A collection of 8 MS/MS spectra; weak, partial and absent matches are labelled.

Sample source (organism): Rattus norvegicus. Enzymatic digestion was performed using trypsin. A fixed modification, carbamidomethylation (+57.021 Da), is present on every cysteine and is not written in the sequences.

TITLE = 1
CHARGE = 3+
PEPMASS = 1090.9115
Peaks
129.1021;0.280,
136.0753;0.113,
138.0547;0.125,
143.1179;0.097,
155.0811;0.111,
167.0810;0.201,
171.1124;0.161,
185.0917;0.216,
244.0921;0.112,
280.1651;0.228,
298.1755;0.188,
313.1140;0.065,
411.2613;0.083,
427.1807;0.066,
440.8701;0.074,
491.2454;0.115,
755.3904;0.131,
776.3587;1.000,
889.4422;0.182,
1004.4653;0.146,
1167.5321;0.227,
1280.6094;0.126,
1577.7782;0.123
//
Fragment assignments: 491.2454 is y4, 776.3587 is y7 +PGM, 889.4422 is y8 +L, 1004.4653 is y9 +D, 1167.5321 is y10 +Y, 1280.6094 is y11 +I, 1577.7782 is y14 +PSL, 171.1124 is b2 +AV, 129.1021 is y1-H2O, 143.1179 is a2, 155.0811 is internal PG, 167.0810 is internal SP-H2O, 185.0917 is internal SP, 244.0921 is internal DQ, 280.1651 is internal LSP-H2O, 298.1755 is internal LSP, 411.2613 is internal PSLI, 427.1807 is internal PEAE, 136.0753 is immonium Y
Potential peptides: {"AVDQSVLLLKPEAELSPSLIYDLPGMQESK": "good"}
Molecular formula: C146H240N34O48S | Error: +0.7 ppm | Bonds covered: 8 of 29 | Source protein: C3 and PZP-like, alpha-2-macroglobulin domain containing 8 (Mug6, A0A8I6AG69) | Taxon: Rattus norvegicus

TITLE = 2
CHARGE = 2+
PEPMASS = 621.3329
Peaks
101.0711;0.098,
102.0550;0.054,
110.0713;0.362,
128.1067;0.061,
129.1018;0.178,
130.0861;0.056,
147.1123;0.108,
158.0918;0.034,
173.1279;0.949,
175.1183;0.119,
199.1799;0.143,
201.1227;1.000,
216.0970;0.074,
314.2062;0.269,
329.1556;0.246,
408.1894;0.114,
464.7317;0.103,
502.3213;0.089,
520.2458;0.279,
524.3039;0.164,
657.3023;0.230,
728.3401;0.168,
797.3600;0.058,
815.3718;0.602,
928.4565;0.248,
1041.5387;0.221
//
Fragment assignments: 175.1183 is y1 +R, 520.2458 is y5, 657.3023 is y6 +H, 329.1556 is y6²⁺, 728.3401 is y7 +A, 815.3718 is y8 +S, 408.1894 is y8²⁺, 928.4565 is y9 +I, 464.7317 is y9²⁺, 1041.5387 is y10 +L, 201.1227 is b2 +TV, 314.2062 is b3 +L, 158.0918 is y1-NH3, 797.3600 is y8-H2O, 173.1279 is a2, 110.0713 is immonium H
Potential peptides: {"TVLISAHGNSSR": "firm"}
Molecular formula: C51H88N18O18 | Error: -0.9 ppm | Bonds covered: 7 of 11 | Source protein: Phosphoglycerate mutase (Bpgm, Q7TP58) | Taxon: Rattus norvegicus

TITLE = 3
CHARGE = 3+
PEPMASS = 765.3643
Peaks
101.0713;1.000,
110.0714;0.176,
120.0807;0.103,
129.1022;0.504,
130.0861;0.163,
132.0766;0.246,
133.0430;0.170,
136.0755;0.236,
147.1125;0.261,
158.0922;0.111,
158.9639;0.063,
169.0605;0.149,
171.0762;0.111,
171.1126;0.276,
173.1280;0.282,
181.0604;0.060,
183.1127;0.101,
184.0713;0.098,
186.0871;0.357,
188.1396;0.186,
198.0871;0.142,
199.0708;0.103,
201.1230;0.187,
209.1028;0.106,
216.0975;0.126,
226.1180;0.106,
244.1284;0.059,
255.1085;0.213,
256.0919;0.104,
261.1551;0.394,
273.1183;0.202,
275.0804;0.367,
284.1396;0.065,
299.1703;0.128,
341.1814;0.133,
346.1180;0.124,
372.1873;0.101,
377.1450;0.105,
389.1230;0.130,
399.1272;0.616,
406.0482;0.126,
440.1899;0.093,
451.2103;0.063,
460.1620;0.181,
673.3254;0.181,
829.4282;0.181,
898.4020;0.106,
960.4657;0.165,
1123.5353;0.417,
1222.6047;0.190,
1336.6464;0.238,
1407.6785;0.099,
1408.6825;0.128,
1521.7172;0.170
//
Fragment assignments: 147.1125 is y1 +K, 261.1551 is y2 +N, 673.3254 is y5 +PWE, 829.4282 is y6 +R, 960.4657 is y7 +M, 1123.5353 is y8 +Y, 1222.6047 is y9 +V, 1336.6464 is y10 +N, 1407.6785 is y11 +A, 1521.7172 is y12 +N, 898.4020 is y14²⁺ +NC, 171.1126 is b2 +LG, 299.1703 is b3 +Q, 129.1022 is y1-H2O, 130.0861 is y1-NH3, 244.1284 is y2-NH3, 372.1873 is y3-H2O, 255.1085 is internal GQS-H2O, 273.1183 is internal GQS, 346.1180 is internal CNA, 389.1230 is internal NCN, 451.2103 is internal YMR, 460.1620 is internal NCNA, 101.0713 is immonium Q, 133.0430 is immonium C(cam), 136.0755 is immonium Y, 1408.6825 is y11 M+1
Potential peptides: {"LGQSLNCNANVYMRPWENK": "firm"}
Molecular formula: C98H152N30O30S2 | Error: -0.9 ppm | Bonds covered: 13 of 18

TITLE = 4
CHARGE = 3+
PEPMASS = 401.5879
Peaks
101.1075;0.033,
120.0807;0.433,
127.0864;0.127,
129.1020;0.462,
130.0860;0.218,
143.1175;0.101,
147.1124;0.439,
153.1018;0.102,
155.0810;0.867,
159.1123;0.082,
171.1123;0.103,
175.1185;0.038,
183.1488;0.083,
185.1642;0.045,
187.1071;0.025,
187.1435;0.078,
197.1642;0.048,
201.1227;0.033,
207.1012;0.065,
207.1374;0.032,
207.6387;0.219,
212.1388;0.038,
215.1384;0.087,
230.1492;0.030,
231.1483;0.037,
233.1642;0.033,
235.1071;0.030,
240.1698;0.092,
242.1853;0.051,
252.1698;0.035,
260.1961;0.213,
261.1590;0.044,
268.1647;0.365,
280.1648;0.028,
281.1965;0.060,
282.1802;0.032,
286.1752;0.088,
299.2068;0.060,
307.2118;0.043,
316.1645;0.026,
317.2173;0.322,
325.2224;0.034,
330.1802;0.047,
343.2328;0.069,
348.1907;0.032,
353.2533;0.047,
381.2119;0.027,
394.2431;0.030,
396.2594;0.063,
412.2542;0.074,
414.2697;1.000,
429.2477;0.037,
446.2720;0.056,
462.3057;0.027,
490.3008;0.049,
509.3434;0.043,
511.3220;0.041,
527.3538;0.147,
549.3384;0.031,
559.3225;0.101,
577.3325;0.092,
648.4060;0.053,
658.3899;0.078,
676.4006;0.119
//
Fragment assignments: 147.1124 is y1 +K, 260.1961 is y2 +L, 317.2173 is y3 +G, 159.1123 is y3²⁺, 414.2697 is y4 +P, 207.6387 is y4²⁺, 527.3538 is y5 +L, 230.1492 is b2 +KT, 343.2328 is b3 +L, 490.3008 is b4 +F, 577.3325 is b5 +S, 676.4006 is b6 +V, 129.1020 is y1-H2O, 130.0860 is y1-NH3, 242.1853 is y2-H2O, 299.2068 is y3-H2O, 396.2594 is y4-H2O, 212.1388 is b2-H2O, 325.2224 is b3-H2O, 559.3225 is b5-H2O, 280.1648 is b5-H2O²⁺, 658.3899 is b6-H2O, 101.1075 is a1, 462.3057 is a4, 549.3384 is a5, 648.4060 is a6, 127.0864 is internal PG-CO, 143.1175 is internal GL-CO, 155.0810 is internal PG, 171.1123 is internal GL, 187.1071 is internal SV, 187.1435 is internal TL-CO, 215.1384 is internal TL, 233.1642 is internal LF-CO, 235.1071 is internal FS, 261.1590 is internal LF, 268.1647 is internal LPG, 330.1802 is internal LFS-H2O, 348.1907 is internal LFS, 120.0807 is immonium F
Potential peptides: {"KTLFSVLPGLK": "firm"}
Molecular formula: C58H99N13O14 | Error: -1.3 ppm | Bonds covered: 9 of 10 | Source protein: Inter alpha-trypsin inhibitor, heavy chain 4 (Itih4, F7EYF5) | Taxon: Rattus norvegicus

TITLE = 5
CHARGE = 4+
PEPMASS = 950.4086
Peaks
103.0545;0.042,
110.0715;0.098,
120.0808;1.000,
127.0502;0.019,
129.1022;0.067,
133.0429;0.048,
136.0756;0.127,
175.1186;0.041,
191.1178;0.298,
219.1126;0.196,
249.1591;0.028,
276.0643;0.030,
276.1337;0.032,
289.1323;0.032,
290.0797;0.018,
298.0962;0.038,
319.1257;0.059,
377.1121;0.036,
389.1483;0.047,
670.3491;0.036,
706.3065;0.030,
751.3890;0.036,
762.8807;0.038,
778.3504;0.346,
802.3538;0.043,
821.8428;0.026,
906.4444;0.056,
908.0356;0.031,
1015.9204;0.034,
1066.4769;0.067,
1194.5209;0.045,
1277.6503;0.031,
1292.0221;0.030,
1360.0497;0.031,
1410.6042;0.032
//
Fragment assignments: 175.1186 is y1 +R, 778.3504 is y7, 906.4444 is y8 +K, 1066.4769 is y9 +C, 1410.6042 is y12 +SEQ, 1015.9204 is y17²⁺, 1360.0497 is y22²⁺, 219.1126 is b2 +FA, 276.1337 is b3 +G, 191.1178 is a2, 276.0643 is internal CD, 289.1323 is internal CK, 290.0797 is internal CE, 298.0962 is internal HC, 377.1121 is internal CDT, 389.1483 is internal CEV, 110.0715 is immonium H, 120.0808 is immonium F, 133.0429 is immonium C(cam), 136.0756 is immonium Y
Potential peptides: {"FAGNSDLVYLHCEVYLCDTMSEQCKPTCSGTR": "good"}
Molecular formula: C158H244N44O55S5 | Error: -5.2 ppm | Bonds covered: 9 of 31 | Source protein: Uromodulin (Umod, P27590) | Taxon: Rattus norvegicus

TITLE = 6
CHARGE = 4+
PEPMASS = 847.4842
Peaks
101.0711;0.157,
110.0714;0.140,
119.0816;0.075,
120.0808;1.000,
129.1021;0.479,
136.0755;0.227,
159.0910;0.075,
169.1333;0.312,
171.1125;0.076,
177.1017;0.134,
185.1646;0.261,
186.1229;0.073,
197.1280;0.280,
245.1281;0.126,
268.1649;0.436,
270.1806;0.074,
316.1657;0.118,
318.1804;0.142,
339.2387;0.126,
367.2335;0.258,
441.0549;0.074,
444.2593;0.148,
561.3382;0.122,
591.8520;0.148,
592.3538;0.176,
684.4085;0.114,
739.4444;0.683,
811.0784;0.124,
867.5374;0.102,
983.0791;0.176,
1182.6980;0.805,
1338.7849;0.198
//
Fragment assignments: 739.4444 is y7, 867.5374 is y8 +K, 1182.6980 is y11 +PFA, 591.8520 is y11²⁺, 1338.7849 is y13 +GV, 983.0791 is y19²⁺, 270.1806 is b3 +VLG, 561.3382 is b5 +KY, 185.1646 is a2, 169.1333 is internal PV-CO, 171.1125 is internal LG, 186.1229 is internal GK, 197.1280 is internal PV, 245.1281 is internal PF, 268.1649 is internal PVA, 316.1657 is internal PFA, 318.1804 is internal AVF, 367.2335 is internal PVAV, 444.2593 is internal PFAK, 101.0711 is immonium Q, 120.0808 is immonium F, 136.0755 is immonium Y, 592.3538 is y11²⁺ M+1
Potential peptides: {"VLGKYVSLEGFTQPVAVFLGVPFAKPPLGSLR": "tentative"}

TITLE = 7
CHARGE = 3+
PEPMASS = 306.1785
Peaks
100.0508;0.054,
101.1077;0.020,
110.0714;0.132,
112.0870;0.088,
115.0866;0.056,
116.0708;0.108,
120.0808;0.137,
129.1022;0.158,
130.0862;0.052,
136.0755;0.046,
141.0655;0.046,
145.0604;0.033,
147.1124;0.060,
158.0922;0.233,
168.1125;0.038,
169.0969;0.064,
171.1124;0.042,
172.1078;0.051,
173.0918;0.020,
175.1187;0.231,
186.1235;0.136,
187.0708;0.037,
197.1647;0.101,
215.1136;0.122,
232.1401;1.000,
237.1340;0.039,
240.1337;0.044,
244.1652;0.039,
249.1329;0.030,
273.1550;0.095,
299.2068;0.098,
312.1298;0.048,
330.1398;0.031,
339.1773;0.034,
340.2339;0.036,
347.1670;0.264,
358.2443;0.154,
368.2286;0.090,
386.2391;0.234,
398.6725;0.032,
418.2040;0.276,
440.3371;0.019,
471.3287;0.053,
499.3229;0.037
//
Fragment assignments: 175.1187 is y1 +R, 232.1401 is y2 +G, 347.1670 is y3 +D, 418.2040 is y4 +A, 186.1235 is b2 +KG, 273.1550 is b3 +S, 386.2391 is b4 +L, 499.3229 is b5 +L, 158.0922 is y1-NH3, 215.1136 is y2-NH3, 330.1398 is y3-NH3, 168.1125 is b2-H2O, 169.0969 is b2-NH3, 368.2286 is b4-H2O, 101.1077 is a1, 358.2443 is a4, 471.3287 is a5, 145.0604 is internal GS, 187.0708 is internal AD, 112.0870 is immonium R-NH3
Potential peptides: {"KGSLLADGR": "firm"}
Molecular formula: C38H69N13O13 | Error: -0.1 ppm | Bonds covered: 7 of 8 | Source protein: Ceruloplasmin (Cp, P13635) | Taxon: Rattus norvegicus

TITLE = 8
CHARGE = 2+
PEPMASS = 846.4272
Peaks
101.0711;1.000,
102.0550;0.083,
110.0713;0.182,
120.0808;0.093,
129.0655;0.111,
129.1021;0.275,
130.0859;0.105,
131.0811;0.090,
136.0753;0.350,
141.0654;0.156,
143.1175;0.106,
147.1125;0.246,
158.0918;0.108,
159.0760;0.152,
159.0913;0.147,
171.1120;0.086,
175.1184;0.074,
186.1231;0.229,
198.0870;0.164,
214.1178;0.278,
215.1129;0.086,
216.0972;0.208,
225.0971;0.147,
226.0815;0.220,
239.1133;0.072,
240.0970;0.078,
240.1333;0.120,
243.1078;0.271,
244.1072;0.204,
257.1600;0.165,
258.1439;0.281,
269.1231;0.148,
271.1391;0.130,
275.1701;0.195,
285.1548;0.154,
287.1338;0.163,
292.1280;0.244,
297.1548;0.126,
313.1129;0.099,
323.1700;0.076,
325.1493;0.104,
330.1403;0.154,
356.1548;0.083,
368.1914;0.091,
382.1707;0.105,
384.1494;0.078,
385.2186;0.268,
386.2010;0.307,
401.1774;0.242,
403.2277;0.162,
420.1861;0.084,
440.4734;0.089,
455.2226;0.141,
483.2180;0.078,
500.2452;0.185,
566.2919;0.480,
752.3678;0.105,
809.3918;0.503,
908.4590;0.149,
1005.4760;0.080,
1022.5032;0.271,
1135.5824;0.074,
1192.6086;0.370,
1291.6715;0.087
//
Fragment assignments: 147.1125 is y1 +K, 275.1701 is y2 +Q, 403.2277 is y3 +Q, 566.2919 is y4 +Y, 752.3678 is y5 +W, 809.3918 is y6 +G, 908.4590 is y7 +V, 1022.5032 is y8 +N, 1135.5824 is y9 +I, 1192.6086 is y10 +G, 1291.6715 is y11 +V, 159.0760 is b2 +AS, 287.1338 is b3 +Q, 401.1774 is b4 +N, 500.2452 is b5 +V, 129.1021 is y1-H2O, 130.0859 is y1-NH3, 257.1600 is y2-H2O, 258.1439 is y2-NH3, 385.2186 is y3-H2O, 386.2010 is y3-NH3, 1005.4760 is y8-NH3, 141.0654 is b2-H2O, 269.1231 is b3-H2O, 384.1494 is b4-NH3, 483.2180 is b5-NH3, 131.0811 is a2, 143.1175 is internal GI-CO, 171.1120 is internal GI, 186.1231 is internal NV-CO, 198.0870 is internal SQ-H2O, 214.1178 is internal NV, 215.1129 is internal QN-CO, 216.0972 is internal SQ, 243.1078 is internal QN, 244.1072 is internal GW, 271.1391 is internal NVG, 285.1548 is internal GIN, 292.1280 is internal YQ, 330.1403 is internal SQN, 420.1861 is internal YQQ, 101.0711 is immonium Q, 136.0753 is immonium Y, 159.0913 is immonium W
Potential peptides: {"ASQNVGINVGWYQQK": "firm"}
Molecular formula: C75H114N22O23 | Error: -1.7 ppm | Bonds covered: 13 of 14 | Source protein: Ig-like domain-containing protein (A0ABK0LT99) | Taxon: Rattus norvegicus